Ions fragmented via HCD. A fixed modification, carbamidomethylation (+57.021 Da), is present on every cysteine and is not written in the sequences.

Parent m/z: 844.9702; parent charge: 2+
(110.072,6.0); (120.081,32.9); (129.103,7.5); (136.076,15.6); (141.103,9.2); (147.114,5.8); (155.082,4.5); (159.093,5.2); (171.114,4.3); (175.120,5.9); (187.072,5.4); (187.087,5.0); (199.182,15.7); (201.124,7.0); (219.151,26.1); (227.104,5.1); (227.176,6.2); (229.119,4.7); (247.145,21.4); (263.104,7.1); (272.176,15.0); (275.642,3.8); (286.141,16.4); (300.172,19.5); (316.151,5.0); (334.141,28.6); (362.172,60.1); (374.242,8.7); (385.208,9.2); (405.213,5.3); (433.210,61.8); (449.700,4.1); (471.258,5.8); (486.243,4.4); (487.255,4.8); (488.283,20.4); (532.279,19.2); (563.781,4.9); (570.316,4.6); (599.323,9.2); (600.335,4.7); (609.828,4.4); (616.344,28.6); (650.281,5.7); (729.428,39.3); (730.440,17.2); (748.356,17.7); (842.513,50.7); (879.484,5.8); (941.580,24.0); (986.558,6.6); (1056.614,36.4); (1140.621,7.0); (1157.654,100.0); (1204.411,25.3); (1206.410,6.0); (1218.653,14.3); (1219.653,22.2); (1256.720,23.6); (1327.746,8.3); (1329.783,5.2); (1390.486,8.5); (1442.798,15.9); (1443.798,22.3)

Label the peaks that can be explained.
{"147.114": "y1 +K", "374.242": "y3 +NL", "488.283": "y4 +N", "616.344": "y5 +Q", "729.428": "y6 +I", "842.513": "y7 +I", "941.580": "y8 +V", "1056.614": "y9 +D", "1157.654": "y10 +T", "1256.720": "y11 +V", "1327.746": "y12 +A", "1442.798": "y13 +D", "247.145": "b2 +VF", "362.172": "b3 +D", "433.210": "b4 +A", "532.279": "b5 +V", "748.356": "b7 +TD", "129.103": "y1-H2O", "471.258": "y4-NH3", "599.323": "y5-NH3", "1140.621": "y10-NH3", "219.151": "a2", "405.213": "a4", "171.114": "int(AV)", "187.072": "int(DA)", "199.182": "int(II-CO)", "201.124": "int(VT)", "227.176": "int(II)", "263.104": "int(FD)", "286.141": "int(DAV)", "316.151": "int(VTD)", "334.141": "int(FDA)", "120.081": "immonium F", "1443.798": "y13 isotope"}

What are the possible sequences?
VFDAVTDVIIQNNLK
Confidence: confident
Could also be: none

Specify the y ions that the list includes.
y1, y3, y4, y5, y6, y7, y8, y9, y10, y11, y12 and y13.

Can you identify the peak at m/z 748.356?
The ion at m/z 748.356 is b7, corresponding to the first 7 residues (VFDAVTD), charge 1+.

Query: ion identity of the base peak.
Peak at m/z 1157.654, assigned y10: the last 10 residues (TDVIIQNNLK), charge 1+.

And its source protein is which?
Guanine nucleotide-binding protein G(z) subunit alpha (GNAZ, P19086), residues 336 to 350.